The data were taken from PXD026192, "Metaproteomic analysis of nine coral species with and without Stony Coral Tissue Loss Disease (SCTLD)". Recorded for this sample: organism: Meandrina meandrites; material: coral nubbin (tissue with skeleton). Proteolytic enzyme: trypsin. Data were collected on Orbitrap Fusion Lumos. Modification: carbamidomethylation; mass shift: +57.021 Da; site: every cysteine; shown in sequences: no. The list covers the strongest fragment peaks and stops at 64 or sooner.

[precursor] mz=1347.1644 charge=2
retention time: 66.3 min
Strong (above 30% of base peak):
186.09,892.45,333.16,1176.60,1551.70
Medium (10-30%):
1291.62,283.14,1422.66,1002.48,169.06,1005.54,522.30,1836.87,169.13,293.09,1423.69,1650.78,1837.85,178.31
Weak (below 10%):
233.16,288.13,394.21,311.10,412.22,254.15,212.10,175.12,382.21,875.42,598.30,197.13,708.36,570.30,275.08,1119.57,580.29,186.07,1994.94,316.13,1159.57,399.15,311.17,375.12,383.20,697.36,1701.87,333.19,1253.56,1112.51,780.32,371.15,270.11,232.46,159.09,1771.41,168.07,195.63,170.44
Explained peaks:
mz,ion
175.12,y_1
522.30,y_4
708.36,y_6
892.45,y_8
1005.54,y_9
1119.57,y_10
1176.60,y_11
1291.62,y_12
1422.66,y_13
1551.70,y_14
1650.78,y_15
1836.87,y_16
1994.94,y_18
186.09,b_2
333.16,b_3
875.42,y_8-NH3
1159.57,y_11-NH3
169.06,b_2-NH3
316.13,b_3-NH3
169.13,PV-CO internal
197.13,PV internal
254.15,PVG internal
288.13,TW internal
311.17,PVGG internal
382.21,GNIP internal
412.22,NIPS internal
598.30,PVGGTW internal
159.09,imm W
Assignment: GQFIPVGGTWVEMDGNIPSGESFIR
Confidence: 0.90
Mods: none; Calculated monoisotopic mass: 2692.2955 Da; Bonds covered: 15 of 24; Residues whose order the peaks leave open: G1-Q2, I4-G7, G8-T9, P18-S19, G20-E21, S22-I24